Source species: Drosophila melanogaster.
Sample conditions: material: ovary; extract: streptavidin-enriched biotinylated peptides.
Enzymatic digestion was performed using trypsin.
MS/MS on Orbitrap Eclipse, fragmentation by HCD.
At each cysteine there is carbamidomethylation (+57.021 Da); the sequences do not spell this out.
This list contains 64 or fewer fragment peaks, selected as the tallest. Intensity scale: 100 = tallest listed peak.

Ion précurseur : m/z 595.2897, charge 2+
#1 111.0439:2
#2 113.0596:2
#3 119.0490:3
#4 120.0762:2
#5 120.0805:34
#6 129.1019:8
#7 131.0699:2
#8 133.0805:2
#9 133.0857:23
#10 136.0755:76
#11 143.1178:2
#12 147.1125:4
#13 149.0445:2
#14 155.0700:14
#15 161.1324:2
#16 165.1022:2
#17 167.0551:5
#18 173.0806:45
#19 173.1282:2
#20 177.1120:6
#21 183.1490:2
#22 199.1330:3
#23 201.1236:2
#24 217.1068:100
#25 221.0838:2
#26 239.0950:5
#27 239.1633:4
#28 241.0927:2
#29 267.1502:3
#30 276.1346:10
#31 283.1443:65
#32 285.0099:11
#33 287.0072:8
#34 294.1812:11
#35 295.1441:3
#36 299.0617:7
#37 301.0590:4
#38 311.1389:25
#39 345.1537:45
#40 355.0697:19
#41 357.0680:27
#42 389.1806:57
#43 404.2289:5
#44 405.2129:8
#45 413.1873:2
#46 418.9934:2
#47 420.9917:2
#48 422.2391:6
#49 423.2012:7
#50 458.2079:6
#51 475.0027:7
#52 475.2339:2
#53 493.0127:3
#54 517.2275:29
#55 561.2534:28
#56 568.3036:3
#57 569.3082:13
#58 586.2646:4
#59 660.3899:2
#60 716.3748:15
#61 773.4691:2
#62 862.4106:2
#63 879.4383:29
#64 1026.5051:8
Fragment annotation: 147.11 y1 +K, 294.18 y2 +F, 422.24 y3 +Q, 569.31 y4 +F, 716.37 y5 +F, 879.44 y6 +Y, 1026.51 y7 +F, 311.14 b2 +YF, 129.10 y1-H2O, 404.23 y3-H2O, 405.21 y3-NH3, 862.41 y6-NH3, 283.14 a2, 423.20 internal FFQ, 458.21 internal FYF, 586.26 internal YFFQ, 120.08 immonium F, 136.08 immonium Y
Plausible peptides:
1. YFYFFQFK	very strong
Calculated mass: 1188.5644 Da
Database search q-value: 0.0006
Source protein: Ribosomal RNA-processing protein 8 (CG7137, Q7K2B0)
Taxon: Drosophila melanogaster
Measured neutral mass: 1188.565 Da
Cleavage: one end was not made by the enzyme
Order not shown by the fragments: none